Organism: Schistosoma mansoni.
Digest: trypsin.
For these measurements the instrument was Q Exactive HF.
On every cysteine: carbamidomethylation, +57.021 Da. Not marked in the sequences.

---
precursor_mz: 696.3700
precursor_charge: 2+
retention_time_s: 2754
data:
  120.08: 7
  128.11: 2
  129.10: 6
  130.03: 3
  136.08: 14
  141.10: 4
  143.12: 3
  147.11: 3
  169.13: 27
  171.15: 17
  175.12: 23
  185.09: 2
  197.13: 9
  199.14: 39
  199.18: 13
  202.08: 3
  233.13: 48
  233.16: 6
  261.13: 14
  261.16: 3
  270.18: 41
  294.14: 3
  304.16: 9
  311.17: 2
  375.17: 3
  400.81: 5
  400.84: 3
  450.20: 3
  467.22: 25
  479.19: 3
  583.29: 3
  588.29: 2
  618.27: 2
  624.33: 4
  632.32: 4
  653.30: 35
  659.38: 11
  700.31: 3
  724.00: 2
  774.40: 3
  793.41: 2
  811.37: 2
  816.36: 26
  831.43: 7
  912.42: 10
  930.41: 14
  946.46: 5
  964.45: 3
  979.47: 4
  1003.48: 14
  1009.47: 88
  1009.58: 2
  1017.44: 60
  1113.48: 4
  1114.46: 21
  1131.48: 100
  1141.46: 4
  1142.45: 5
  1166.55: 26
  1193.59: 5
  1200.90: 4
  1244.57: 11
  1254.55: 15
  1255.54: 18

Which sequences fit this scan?
VVALPSQNCLYK
ID confidence: 99%

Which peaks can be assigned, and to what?
y1 (147.11) | y4 (583.29) | y7 (912.42) | y8 (1009.47) | y10 (1193.59) | b2 (199.14) | b3 (270.18) | y1-H2O (129.10) | y10-H2O^2 (588.29) | a2 (171.15) | internal PSQNCL (700.31) | Y immonium (136.08)
Likely interfering peptide: M[Oxidation]LNSNYWYER (2+, m/z 696.30): y1 (175.12) | b2 (261.13) | y2 (304.16) | b3 (375.17) | y3 (467.22) | y4 (653.30) | y5 (816.36) | y6 (930.41) | y7 (1017.44) | y8 (1131.48) | y9 (1244.57)